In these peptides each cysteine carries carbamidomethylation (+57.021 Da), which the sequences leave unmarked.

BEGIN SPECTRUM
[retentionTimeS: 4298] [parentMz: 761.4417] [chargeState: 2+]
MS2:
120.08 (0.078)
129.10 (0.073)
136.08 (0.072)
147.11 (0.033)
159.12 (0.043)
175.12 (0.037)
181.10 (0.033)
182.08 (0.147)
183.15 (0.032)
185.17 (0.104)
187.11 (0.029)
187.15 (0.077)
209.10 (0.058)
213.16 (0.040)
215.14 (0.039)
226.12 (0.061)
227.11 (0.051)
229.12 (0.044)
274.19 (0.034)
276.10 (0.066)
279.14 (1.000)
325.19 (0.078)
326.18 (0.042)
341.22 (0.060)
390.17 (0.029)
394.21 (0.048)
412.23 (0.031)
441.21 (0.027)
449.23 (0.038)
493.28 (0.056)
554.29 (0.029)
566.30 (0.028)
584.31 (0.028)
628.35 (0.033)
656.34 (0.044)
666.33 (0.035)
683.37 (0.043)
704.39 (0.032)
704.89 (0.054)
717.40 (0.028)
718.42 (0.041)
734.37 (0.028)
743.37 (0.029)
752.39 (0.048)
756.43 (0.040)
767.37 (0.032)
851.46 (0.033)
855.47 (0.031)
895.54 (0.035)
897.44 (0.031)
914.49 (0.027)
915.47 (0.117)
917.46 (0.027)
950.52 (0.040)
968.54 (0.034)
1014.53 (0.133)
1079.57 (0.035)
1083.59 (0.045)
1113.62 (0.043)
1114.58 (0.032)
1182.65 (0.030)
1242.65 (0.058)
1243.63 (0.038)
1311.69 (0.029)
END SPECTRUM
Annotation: 147.11 y1 +K, 341.22 y3 +PP, 756.43 y7, 1083.59 y10 +DLV, 1182.65 y11 +V, 1311.69 y12 +E, 704.89 y13^2+ +P, 554.29 b5, 129.10 y1-H2O, 183.15 a2
Proposed sequence: IPEVDLVIQSSPPK (confidence 75%)
Neutral mass: 1520.869 Da

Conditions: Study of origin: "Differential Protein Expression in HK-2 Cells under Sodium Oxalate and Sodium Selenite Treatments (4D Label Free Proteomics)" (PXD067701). The sample originates from Homo sapiens. Experimental condition: strain: HK-2; material: cells. Proteolysis was carried out with trypsin. Instrument and fragmentation method: Q Exactive, HCD.